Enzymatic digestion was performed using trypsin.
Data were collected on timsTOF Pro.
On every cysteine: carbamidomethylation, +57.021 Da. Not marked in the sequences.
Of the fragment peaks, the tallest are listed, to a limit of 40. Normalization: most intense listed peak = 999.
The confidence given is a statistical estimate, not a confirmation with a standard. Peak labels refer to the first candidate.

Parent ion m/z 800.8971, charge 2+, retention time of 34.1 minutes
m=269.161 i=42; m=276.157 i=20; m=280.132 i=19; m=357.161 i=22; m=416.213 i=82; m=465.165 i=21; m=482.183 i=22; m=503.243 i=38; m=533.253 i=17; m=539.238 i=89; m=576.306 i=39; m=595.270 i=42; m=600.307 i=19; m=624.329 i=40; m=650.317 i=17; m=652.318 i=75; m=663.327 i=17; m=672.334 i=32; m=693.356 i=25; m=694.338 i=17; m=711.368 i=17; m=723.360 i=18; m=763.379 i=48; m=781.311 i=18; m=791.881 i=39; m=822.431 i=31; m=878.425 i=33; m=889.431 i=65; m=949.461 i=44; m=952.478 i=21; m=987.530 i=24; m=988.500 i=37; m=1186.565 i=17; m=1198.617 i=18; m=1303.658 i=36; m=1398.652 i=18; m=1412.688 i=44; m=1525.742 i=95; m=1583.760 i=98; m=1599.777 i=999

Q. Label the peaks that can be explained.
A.
y4+: 416.21
y5+: 503.24
y6+: 650.32
y8+: 878.43
y9+: 949.46
y11++: 600.31
y13++: 672.33
b5+: 539.24
b6+: 652.32
b7+: 723.36
b8+: 822.43
y13-H2O++: 663.33
a6+: 624.33
precursor-H2O++: 791.88

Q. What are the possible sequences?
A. WAGSHIAVEFSPDGK
Posterior probability: 99%
Other contenders: none

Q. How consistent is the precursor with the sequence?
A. Using the theoretical m/z of 800.8914, one obtains an error of +7.2 ppm.

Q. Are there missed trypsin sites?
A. The peptide contains none.

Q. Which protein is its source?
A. Vegetatible incompatibility protein HET-E-1 (CCNA_00326, A0A0H3C517), residues 172 to 186.

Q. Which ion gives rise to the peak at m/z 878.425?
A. m/z 878.425 is y8+: the last 8 residues (VEFSPDGK), charge 1+.